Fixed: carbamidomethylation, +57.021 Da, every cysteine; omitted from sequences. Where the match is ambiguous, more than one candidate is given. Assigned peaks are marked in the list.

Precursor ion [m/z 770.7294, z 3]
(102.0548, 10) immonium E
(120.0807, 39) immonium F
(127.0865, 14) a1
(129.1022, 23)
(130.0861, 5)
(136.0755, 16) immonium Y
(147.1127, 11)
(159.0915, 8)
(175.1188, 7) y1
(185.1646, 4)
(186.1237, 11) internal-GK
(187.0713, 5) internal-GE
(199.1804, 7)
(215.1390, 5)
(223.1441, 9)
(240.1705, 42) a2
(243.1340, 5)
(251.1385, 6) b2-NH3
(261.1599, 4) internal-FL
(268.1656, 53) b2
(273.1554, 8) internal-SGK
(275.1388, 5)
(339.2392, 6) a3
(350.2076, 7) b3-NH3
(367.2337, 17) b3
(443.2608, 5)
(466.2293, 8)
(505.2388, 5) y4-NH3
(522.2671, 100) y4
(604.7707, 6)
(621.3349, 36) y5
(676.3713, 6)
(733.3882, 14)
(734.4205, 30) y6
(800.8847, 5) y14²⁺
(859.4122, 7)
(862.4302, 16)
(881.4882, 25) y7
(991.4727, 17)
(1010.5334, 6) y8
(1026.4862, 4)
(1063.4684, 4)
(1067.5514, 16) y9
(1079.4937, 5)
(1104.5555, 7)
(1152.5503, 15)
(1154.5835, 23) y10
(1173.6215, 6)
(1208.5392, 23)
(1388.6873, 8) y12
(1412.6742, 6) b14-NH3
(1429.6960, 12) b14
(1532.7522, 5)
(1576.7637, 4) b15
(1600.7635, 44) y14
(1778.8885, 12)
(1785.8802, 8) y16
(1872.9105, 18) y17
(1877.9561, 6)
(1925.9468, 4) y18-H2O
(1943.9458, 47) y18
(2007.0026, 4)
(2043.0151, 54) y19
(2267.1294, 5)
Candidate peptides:
1. [Delta:H(2)C(2)]-QLVASGKPDSFSGEFLVPSYR (75%)
Observed mass: 2309.166 Da

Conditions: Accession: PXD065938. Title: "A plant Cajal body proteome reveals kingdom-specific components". The sample originates from Nicotiana benthamiana. Conditions of this sample: material: leaf nuclear fractions and isolated Cajal bodies; extract: fluorescence-activated sorted nuclei and particles, crosslink reversed; method: label-free, Orbitrap Exploris 480, top20 HCD; pooled peak list. Cleavage enzyme: trypsin. The peak lists were processed by MaxQuant, which moves fragments of known charge to their 1+ m/z.